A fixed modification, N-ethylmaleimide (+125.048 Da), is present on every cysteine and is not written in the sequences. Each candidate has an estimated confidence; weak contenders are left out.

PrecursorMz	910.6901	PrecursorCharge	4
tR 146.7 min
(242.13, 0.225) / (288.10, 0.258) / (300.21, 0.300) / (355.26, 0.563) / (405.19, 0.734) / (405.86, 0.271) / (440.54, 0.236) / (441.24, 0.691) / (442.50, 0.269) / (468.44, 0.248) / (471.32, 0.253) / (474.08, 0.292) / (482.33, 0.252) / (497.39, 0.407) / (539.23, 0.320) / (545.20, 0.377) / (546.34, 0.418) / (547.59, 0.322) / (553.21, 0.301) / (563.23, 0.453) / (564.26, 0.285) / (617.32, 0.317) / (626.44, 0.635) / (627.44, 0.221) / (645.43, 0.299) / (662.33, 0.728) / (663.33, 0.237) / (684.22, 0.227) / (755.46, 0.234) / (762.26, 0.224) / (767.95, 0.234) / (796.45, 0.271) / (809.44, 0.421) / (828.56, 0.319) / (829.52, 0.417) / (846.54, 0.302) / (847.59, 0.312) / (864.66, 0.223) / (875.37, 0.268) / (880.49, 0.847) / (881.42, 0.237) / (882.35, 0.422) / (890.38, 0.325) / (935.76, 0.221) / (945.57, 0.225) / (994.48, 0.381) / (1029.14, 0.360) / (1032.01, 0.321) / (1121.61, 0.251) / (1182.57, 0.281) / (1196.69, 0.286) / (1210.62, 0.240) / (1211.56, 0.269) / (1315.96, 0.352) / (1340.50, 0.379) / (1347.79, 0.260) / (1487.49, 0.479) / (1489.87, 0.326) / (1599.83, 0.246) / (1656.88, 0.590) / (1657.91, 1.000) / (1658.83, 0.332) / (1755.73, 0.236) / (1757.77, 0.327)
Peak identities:
- 355.26: y3
- 468.44: y4
- 539.23: y5
- 880.49: y7
- 994.48: y8
- 1210.62: y10
- 1599.83: y13
- 1656.88: y14
- 1489.87: y26²⁺
- 405.19: b3
- 563.23: b5
- 662.33: b6
- 809.44: b7
- 1121.61: b10
- 300.21: b2-H2O
- 545.20: b5-H2O
- 663.33: b6+i
- 881.42: y7+i
Best candidate: (+42.01)-FQSSAVM(+15.99)ALQEASEAYLVGLFEDTNLCAIHAK (confidence 40%); other (confidence 60%)
Measured neutral mass: 3638.731 Da

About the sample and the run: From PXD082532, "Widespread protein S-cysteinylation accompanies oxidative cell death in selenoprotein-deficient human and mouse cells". The study covers Homo sapiens and Mus musculus. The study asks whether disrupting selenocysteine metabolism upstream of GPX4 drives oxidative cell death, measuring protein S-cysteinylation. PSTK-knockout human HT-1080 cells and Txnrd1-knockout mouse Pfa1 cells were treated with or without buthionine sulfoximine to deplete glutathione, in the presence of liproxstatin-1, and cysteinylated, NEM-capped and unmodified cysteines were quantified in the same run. Cleaved with trypsin. Measured on Orbitrap Fusion Lumos (HCD). The fragment scans are low resolution (about ±0.5 m/z).